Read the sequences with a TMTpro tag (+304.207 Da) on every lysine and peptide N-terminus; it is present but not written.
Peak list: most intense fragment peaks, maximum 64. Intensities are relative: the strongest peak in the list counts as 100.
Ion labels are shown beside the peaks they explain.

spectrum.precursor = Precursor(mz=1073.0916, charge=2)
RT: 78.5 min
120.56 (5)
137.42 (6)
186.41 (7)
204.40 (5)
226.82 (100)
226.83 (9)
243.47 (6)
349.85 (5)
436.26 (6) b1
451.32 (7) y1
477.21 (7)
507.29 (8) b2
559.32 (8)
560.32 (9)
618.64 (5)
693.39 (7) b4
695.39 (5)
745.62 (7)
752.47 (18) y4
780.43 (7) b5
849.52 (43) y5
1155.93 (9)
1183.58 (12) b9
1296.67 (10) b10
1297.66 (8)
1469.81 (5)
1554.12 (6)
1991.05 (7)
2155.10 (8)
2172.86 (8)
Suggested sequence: MASVSSGMQLPPGFK (99%)
Mods: only the fixed ones
Calculated mass: 2144.1619 Da
Precursor mass error: +3.1 ppm
Share of listed intensity explained: 34%

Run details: Enzyme: trypsin. The instrument was Orbitrap Fusion Lumos.